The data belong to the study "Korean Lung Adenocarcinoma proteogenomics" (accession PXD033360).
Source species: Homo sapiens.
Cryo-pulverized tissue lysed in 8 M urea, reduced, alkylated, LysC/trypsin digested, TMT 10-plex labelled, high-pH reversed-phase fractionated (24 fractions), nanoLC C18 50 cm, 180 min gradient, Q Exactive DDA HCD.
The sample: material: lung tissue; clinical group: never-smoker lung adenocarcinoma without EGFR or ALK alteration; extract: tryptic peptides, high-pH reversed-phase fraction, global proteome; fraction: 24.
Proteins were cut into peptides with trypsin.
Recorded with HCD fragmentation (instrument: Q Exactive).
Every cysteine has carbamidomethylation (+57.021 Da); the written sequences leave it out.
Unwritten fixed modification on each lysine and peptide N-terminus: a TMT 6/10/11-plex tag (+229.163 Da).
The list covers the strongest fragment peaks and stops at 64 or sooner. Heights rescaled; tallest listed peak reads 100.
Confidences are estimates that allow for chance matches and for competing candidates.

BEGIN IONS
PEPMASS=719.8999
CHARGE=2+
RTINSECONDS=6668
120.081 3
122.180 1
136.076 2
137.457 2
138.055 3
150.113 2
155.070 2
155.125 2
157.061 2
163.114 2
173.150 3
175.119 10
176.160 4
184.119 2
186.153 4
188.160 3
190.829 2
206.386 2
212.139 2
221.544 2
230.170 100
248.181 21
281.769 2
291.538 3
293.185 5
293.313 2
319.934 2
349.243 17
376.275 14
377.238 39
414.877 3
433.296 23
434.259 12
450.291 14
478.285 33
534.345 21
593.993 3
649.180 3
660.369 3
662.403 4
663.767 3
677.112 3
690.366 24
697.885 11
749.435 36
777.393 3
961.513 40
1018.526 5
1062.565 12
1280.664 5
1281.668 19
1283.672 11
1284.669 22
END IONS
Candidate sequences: {"FTPDSQTGK": "99%"}
PTMs: only the fixed ones; Molecular formula: C58[13C]8H105N13[15N]2O20; Calculated mass: 1437.7869 Da; Intensity explained: 67%; Bonds covered: 7 of 8; From protein: Pre-mRNA-splicing regulator WTAP (WTAP, Q15007)
Assigned peaks: 120.081 F immonium | 230.170 tag ion | 349.243 a_1 | 376.275 y_1 | 377.238 b_1 | 433.296 y_2 | 450.291 a_2 | 478.285 b_2 | 534.345 y_3 | 662.403 y_4 | 690.366 b_4 | 749.435 y_5 | 777.393 b_5 | 961.513 y_7 | 1062.565 y_8